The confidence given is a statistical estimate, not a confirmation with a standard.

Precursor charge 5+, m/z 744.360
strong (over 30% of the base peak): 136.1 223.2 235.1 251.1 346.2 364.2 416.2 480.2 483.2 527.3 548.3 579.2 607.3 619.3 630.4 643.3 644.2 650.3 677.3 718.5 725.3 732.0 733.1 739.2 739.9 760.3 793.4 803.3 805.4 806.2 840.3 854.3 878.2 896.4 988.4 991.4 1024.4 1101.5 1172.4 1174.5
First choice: HLILAAVETYPHLPIAMHQDHGNAPSTC(cam)YSAM(ox)R
Match confidence: 0.90
Mods: carbamidomethylation on C28 and oxidation on M32 | Formula: C162H249N47O48S3 | Calculated mass: 3716.7650 Da | Share of listed intensity explained: 37% | Bond coverage: 9 of 32 | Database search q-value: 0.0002 | Protein's organism: Trichodesmium erythraeum | Measured neutral mass: 3716.764 Da
Peaks accounted for: 136.1 (Imm-Y), 223.2 (a2), 251.1 (b2), 346.2 (b3-H2O), 364.2 (b3), 480.2 (y4), 548.3 (b5), 619.3 (b6), 643.3 (y5), 644.2 (y5 M+1), 718.5 (b7), 803.3 (y6), 991.4 (y8)

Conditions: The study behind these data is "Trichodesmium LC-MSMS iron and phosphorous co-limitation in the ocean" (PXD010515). Sample origin: Trichodesmium erythraeum IMS101. Conditions of this sample: strain: IMS101. Peptides were produced with trypsin as the protease. Note that the instrument was Orbitrap Fusion. Fragment masses are of low resolution, good to about 0.5 m/z.